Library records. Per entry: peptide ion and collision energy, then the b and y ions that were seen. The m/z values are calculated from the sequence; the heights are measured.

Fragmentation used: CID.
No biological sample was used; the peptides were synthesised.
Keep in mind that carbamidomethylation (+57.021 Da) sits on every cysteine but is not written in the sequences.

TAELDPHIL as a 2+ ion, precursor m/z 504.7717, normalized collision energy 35
173.092,21.0% b2
245.186,4.0% y2
297.666,3.0% y5^2
302.135,24.0% b3
382.245,14.0% y3
415.219,16.0% b4
418.729,12.0% y7^2
439.224,18.0% b8^2
454.248,7.0% y8^2
479.298,100.0% y4
530.246,42.0% b5
594.325,32.0% y5
627.298,3.0% b6
707.409,35.0% y6
764.357,5.0% b7
836.451,54.0% y7
877.441,3.0% b8
907.488,2.0% y8

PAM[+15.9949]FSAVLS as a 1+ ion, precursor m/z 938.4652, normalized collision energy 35
316.133,4.0% b3
463.201,8.0% b4
550.233,6.0% b5
621.270,19.0% b6
720.339,77.0% b7
770.375,3.0% y7
833.423,100.0% b8
841.412,1.0% y8

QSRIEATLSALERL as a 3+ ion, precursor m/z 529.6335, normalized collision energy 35
243.145,3.8% b4^2
265.668,1.9% y4^2
288.203,22.6% y2
301.187,1.9% y5^2
343.185,3.8% b6^2
344.703,9.4% y6^2
372.199,1.9% b3
393.709,15.1% b7^2
401.245,15.1% y7^2
417.246,100.0% y3
450.251,71.7% b8^2
451.769,13.2% y8^2
485.283,18.9% b4
493.767,77.4% b9^2
530.330,1.9% y4
585.828,43.4% b11^2
601.367,49.1% y5
614.326,3.8% b5
650.349,17.0% b12^2
685.363,5.7% b6
686.401,3.8% y12^2
688.399,79.3% y6
728.399,60.4% b13^2
729.917,9.4% y13^2
786.410,15.1% b7
801.483,5.7% y7
899.495,9.4% b8
1057.564,1.9% b10

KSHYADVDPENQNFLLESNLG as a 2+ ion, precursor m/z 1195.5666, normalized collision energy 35
516.257,2.0% b4
519.241,1.0% y5
587.294,4.0% b5
632.325,3.0% y6
702.321,12.0% b6
745.409,2.0% y7
801.389,17.0% b7
823.366,3.0% b14^2
879.908,4.0% b15^2
892.477,2.0% y8
916.416,100.0% b8
936.450,18.0% b16^2
1000.971,34.0% b17^2
1006.520,2.0% y9
1013.469,1.0% b9
1044.487,12.0% b18^2
1088.003,2.0% y19^2
1101.509,22.0% b19^2
1131.519,5.0% y20^2
1134.579,2.0% y10
1142.511,9.0% b10
1158.051,73.0% b20^2
1248.622,2.0% y11
1256.554,5.0% b11
1384.613,8.0% b12
1474.717,55.0% y13
1498.656,6.0% b13
1589.744,5.0% y14
1645.724,8.0% b14
1688.813,3.0% y15
1758.808,11.0% b15
1871.892,7.0% b16
1874.877,2.0% y17

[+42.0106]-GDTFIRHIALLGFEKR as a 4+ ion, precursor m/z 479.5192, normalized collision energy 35
152.111,2.0% y2^2
175.119,6.0% y1
212.787,1.0% y5^3
215.066,4.0% b2
216.632,2.0% y3^2
288.176,6.0% y7^3
290.166,21.0% y4^2
303.214,20.0% y2
316.114,10.0% b3
318.677,13.0% y5^2
328.175,3.0% b8^3
349.550,5.0% y9^3
351.854,26.0% b9^3
366.687,8.0% b6^2
375.219,21.0% y6^2
395.236,16.0% y10^3
427.243,6.0% b11^3
432.257,53.0% y3
435.217,34.0% b7^2
446.251,8.0% b12^3
447.270,39.0% y11^3
463.182,12.0% b4
467.279,99.0% y8^2
484.965,14.0% y12^3
491.759,9.0% b8^2
495.273,4.0% b13^3
523.821,38.0% y9^2
527.277,18.0% b9^2
533.988,100.0% y13^3
538.288,6.0% b14^3
567.670,44.0% y14^3
576.266,13.0% b5
579.325,10.0% y4
583.819,16.0% b10^2
592.351,25.0% y10^2
606.012,37.0% y15^3
636.346,38.0% y5
640.362,5.0% b11^2
668.872,13.0% b12^2
670.401,3.0% y11^2
732.367,12.0% b6
742.406,3.0% b13^2
749.430,10.0% y6
806.928,3.0% b14^2
851.002,3.0% y14^2
862.515,4.0% y7
869.426,13.0% b7
870.975,2.0% b15^2
933.552,2.0% y8

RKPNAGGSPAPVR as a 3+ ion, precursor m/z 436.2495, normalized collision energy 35
175.119,3.0% y1
186.124,2.0% y3^2
270.169,41.0% y5^2
284.172,2.0% b5^2
285.203,2.0% b2
312.682,4.0% b6^2
313.685,6.0% y6^2
341.193,5.0% b7^2
342.195,1.0% y7^2
371.240,34.0% y3
382.256,1.0% b3
384.709,32.0% b8^2
442.277,7.0% y4
468.754,6.0% b10^2
496.299,3.0% b4
511.773,2.0% y11^2
517.281,1.0% b11^2
539.330,100.0% y5
567.336,6.0% b5
624.358,4.0% b6
626.362,7.0% y6
681.379,5.0% b7
683.383,10.0% y7
740.405,8.0% y8
768.411,15.0% b8
811.442,1.0% y9

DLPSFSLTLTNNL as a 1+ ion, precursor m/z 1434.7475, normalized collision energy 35
574.320,2.0% y5
647.304,2.0% b6
675.367,10.0% y6
760.388,5.0% b7
788.451,4.0% y7
861.435,21.0% b8
875.483,9.0% y8
974.519,36.0% b9
1022.552,7.0% y9
1075.567,38.0% b10
1109.584,2.0% y10
1189.610,35.0% b11
1206.636,100.0% y11
1303.653,40.0% b12
1319.721,5.0% y12

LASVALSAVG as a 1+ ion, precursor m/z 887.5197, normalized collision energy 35
442.266,4.5% b5
517.298,2.3% y6
555.350,11.4% b6
642.382,6.8% b7
713.419,40.9% b8
774.436,25.0% y9
812.488,100.0% b9

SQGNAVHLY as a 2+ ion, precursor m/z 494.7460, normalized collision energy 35
182.081,10.0% y1
216.098,35.0% b2
273.119,4.0% b3
295.165,11.0% y2
347.667,3.0% b7^2
387.162,6.0% b4
404.209,10.0% b8^2
432.224,24.0% y3
451.230,4.0% y8^2
458.199,6.0% b5
531.293,20.0% y4
557.268,5.0% b6
602.330,12.0% y5
694.327,6.0% b7
716.373,8.0% y6
773.394,100.0% y7
807.411,6.0% b8

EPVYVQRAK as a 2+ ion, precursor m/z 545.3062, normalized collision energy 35
218.150,5.0% y2
227.103,2.0% b2
326.171,3.0% b3
374.251,14.0% y3
382.724,20.0% y6^2
432.259,18.0% y7^2
436.735,3.0% b7^2
472.253,14.0% b8^2
480.785,100.0% y8^2
489.234,9.0% b4
502.310,50.0% y4
588.303,4.0% b5
601.378,29.0% y5
716.361,14.0% b6
764.441,26.0% y6
863.510,6.0% y7
872.462,7.0% b7
943.500,16.0% b8
960.562,6.0% y8

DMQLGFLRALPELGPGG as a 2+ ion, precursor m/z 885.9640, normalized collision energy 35
287.135,5.0% y4
400.219,6.0% y5
626.314,100.0% y7
692.307,1.0% b6
739.398,5.0% y8
742.900,3.0% b13^2
771.411,3.0% b14^2
805.391,2.0% b7
810.436,3.0% y9
848.448,4.0% b16^2
961.492,4.0% b8
966.537,4.0% y10
1032.530,5.0% b9
1079.621,3.0% y11
1145.614,90.0% b10
1242.666,1.0% b11
1283.711,2.0% y13
1371.709,4.0% b12
1484.793,12.0% b13
1541.814,7.0% b14